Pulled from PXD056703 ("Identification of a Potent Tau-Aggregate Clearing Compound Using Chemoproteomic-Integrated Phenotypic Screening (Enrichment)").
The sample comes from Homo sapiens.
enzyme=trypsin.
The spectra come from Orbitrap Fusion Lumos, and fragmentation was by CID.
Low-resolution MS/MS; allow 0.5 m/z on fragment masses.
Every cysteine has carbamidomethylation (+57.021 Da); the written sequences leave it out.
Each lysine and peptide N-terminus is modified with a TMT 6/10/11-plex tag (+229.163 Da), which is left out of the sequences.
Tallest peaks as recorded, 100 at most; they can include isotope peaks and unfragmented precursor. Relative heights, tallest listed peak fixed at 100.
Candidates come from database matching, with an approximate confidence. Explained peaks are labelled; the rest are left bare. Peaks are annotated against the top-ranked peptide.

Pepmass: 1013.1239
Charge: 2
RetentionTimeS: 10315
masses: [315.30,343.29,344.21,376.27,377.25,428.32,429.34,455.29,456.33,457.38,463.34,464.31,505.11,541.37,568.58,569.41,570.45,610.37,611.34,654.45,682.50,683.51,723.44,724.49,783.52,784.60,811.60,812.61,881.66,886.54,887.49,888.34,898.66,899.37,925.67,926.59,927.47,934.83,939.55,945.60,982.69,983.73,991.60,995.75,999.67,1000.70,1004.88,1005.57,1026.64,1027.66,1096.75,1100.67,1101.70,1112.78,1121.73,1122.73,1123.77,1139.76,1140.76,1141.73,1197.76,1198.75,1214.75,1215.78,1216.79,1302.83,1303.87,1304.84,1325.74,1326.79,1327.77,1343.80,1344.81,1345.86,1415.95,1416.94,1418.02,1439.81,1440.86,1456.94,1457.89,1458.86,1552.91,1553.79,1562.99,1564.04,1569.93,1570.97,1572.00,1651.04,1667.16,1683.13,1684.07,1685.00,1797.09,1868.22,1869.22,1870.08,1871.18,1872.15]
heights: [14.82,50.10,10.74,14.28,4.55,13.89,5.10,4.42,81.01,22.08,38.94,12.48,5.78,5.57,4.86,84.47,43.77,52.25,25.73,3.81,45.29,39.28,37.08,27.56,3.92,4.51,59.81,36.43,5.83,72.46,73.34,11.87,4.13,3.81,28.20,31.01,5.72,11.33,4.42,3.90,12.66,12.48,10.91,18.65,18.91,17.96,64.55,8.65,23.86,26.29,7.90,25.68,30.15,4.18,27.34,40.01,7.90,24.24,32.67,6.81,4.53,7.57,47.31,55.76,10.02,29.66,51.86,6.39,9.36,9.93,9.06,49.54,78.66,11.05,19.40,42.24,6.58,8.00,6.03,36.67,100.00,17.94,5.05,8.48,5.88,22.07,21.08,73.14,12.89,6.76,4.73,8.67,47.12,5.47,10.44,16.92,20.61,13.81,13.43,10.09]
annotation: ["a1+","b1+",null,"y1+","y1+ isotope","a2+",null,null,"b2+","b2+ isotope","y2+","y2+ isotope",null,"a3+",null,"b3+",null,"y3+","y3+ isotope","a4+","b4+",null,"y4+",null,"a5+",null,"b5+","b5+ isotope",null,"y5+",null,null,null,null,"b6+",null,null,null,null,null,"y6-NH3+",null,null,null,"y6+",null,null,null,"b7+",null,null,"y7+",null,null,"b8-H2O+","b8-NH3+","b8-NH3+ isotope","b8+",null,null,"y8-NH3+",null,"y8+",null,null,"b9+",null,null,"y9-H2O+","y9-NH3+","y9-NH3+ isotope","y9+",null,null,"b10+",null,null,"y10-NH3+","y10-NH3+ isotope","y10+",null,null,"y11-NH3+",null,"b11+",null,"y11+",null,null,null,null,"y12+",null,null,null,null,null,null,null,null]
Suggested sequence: LIILENTIYLFSK 99%
Modifications: only the fixed ones; Monoisotopic mass: 2024.2327 Da; Bonds covered: 12 of 12; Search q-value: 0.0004; Organism: Homo sapiens; Precursor neutral mass: 2024.233 Da